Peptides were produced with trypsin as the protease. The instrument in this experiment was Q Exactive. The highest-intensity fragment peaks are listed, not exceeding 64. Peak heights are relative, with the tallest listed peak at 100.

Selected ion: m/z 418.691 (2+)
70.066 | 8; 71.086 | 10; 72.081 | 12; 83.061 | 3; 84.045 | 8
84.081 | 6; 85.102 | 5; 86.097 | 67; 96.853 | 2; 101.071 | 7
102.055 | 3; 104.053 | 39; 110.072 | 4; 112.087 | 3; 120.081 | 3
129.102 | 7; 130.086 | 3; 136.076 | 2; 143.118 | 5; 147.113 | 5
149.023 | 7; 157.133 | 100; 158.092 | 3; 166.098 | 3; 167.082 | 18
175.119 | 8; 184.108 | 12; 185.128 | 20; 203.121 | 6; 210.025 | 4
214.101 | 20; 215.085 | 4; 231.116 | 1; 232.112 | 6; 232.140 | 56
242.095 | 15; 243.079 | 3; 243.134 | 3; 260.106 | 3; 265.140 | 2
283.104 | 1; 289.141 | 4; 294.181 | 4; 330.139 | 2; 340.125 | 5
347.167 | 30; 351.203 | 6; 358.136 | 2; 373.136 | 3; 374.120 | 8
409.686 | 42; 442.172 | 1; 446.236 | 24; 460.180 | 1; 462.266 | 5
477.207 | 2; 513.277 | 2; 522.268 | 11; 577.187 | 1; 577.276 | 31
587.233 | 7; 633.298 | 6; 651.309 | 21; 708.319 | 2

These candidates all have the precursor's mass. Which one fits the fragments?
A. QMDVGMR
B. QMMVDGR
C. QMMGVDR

The answer is QMMVDGR, option B. Matched ions (b and y): 5 for A, 8 for B and 6 for C.

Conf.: near certain
Ion assignments: 72.081 is imm V, 84.045 is imm Q-NH3, 101.071 is a1+, 104.053 is imm M, 112.087 is imm R-NH3, 158.092 is y1-NH3+, 175.119 is y1+, 203.121 is internal MV-CO, 231.116 is internal MV, 232.112 is a2+, 232.140 is y2+, 242.095 is b2-H2O+, 243.079 is b2-NH3+, 260.106 is b2+, 289.141 is y5++, 330.139 is y3-NH3+, 347.167 is y3+, 373.136 is b3-H2O+, 374.120 is b3-NH3+, 409.686 is precursor-H2O++, 446.236 is y4+, 577.276 is y5+, 587.233 is b5-H2O+, 708.319 is y6+